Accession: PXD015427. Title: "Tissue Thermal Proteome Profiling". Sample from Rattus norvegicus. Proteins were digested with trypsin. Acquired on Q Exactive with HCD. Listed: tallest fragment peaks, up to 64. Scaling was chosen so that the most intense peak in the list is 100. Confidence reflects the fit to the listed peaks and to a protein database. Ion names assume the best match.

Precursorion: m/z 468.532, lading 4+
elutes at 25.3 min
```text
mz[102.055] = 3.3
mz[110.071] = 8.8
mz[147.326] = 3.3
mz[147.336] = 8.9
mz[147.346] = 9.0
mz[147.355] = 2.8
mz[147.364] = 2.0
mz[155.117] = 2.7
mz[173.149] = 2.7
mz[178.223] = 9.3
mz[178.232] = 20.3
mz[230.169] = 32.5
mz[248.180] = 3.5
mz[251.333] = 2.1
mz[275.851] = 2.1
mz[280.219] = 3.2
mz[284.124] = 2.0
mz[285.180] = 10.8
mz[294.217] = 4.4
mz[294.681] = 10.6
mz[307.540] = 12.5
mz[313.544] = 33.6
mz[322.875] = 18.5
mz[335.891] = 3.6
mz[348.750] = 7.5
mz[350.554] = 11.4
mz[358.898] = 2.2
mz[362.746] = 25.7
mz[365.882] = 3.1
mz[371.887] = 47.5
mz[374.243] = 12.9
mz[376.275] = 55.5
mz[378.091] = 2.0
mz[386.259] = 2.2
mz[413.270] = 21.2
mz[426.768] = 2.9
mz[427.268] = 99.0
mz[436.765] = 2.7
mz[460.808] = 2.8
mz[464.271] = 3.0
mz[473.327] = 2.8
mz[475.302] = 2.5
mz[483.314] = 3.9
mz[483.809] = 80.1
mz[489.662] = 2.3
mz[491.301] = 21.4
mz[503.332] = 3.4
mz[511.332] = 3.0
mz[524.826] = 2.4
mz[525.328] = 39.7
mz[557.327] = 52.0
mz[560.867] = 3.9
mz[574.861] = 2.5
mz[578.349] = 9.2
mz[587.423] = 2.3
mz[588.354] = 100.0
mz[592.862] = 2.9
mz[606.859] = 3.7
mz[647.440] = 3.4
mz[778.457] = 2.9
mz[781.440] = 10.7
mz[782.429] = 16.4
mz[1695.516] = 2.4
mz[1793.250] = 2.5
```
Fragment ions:
  376.275 y1 +K[+229.1629]
  491.301 y2 +D
  588.354 y3 +P
  294.681 y3(2+)
  587.423 b1 +[+229.1629]-K[+229.1629]
  294.217 b1(2+)
  362.746 b2(2+) +H
  427.268 b3(2+) +E
  285.180 b3(3+)
  483.809 b4(2+) +I
  322.875 b4(3+)
  557.327 b5(2+) +M[+15.9949]
  371.887 b5(3+)
  606.859 b6(2+) +V
  464.271 precursor-NH3(4+)
  284.124 int APD
  102.055 imm. E
  110.071 imm. H
  230.169 tag ion
Suggested sequence: [+229.1629]-K[+229.1629]HEIM[+15.9949]VAPDK[+229.1629]
Probability correct: 99%
Elemental formula: C75[13C]12H146N17[15N]3O22S; Backbone bonds with an ion: 9 of 9; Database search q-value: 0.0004; Protein match: Dynein light chain roadblock (Dynlrb2, A6IZF5); Residues: 75-84; Organism: Rattus norvegicus; Precursor neutral mass: 1870.099 Da; Residues whose order the peaks leave open: none